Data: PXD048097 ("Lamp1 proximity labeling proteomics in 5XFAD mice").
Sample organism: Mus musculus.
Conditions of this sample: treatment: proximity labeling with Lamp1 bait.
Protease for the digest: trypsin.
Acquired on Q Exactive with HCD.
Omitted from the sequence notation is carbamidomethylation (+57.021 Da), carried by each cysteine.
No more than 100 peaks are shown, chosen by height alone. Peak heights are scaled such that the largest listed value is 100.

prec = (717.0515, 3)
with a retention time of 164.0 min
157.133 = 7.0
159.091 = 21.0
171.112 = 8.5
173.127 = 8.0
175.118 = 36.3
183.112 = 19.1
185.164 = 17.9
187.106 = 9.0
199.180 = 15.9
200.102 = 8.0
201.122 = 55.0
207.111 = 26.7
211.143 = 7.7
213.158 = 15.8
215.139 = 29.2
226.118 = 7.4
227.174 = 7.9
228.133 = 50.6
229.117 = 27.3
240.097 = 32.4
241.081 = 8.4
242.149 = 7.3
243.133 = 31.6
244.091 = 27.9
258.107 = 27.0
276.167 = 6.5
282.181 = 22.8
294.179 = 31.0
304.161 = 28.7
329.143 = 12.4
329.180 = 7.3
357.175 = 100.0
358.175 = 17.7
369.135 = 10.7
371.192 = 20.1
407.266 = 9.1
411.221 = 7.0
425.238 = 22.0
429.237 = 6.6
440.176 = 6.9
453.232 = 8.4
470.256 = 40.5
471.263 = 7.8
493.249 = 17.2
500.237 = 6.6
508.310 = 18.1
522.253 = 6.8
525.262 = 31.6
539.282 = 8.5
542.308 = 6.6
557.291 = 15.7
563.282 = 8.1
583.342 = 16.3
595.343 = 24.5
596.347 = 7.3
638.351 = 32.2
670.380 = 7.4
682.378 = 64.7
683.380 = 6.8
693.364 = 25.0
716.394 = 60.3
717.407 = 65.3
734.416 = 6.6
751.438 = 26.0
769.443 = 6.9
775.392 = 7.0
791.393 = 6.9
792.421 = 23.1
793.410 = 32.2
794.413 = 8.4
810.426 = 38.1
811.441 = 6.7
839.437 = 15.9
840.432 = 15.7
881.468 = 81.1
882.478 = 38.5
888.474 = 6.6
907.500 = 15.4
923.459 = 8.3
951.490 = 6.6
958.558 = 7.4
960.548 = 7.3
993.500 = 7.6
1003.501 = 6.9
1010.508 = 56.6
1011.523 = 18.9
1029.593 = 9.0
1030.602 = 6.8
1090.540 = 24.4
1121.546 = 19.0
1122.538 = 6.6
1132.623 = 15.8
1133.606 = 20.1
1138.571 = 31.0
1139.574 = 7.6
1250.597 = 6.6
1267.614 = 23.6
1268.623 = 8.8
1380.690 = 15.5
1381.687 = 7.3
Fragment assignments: int. LS-CO (173.127), int. LS-H2O (183.112), int. VL-CO (185.164), int. SV (187.106), int. IL-CO (199.180), int. AQ (200.102), int. LS (201.122), int. VL (213.158), int. TL (215.139), int. IL (227.174), b2 (228.133), int. EQ-H2O (240.097), int. EI (243.133), int. NE (244.091), int. EQ (258.107), y2-H2O (276.167), y2 (294.179), int. QEA (329.143), a3 (329.180), b3 (357.175), b3 13C (358.175), int. LEQ (371.192), y3 (407.266), b4-NH3 (453.232), b4 (470.256), b4 13C (471.263), y4 (508.310), b5 (583.342), y5 (595.343), y5 13C (596.347), b6 (670.380), y6 (682.378), y6 13C (683.380), b7-H2O (751.438), b7 (769.443), y14-NH3(2+) (775.392), y7-H2O (792.421), y7-NH3 (793.410), y7-NH3 13C (794.413), y7 (810.426), y8 (881.468), y8 13C (882.478), y16-NH3(2+) (888.474), y9 (1010.508), y10-NH3 (1121.546), y10 (1138.571), y10 13C (1139.574), y11-NH3 (1250.597), y11 (1267.614), y11 13C (1268.623), y12 (1380.690), y12 13C (1381.687)
Call: INEILSVLEQEAQSSTLFK, secure
Mods: none | Molecular formula: C95H157N23O33 | Monoisotopic mass: 2148.1314 Da | Share of listed intensity explained: 61% | Bonds covered: 16 of 18 | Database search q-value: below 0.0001 | Species: Mus musculus | Neutral mass: 2148.133 Da | Stretches of unproven order: I1-N2, F18-K19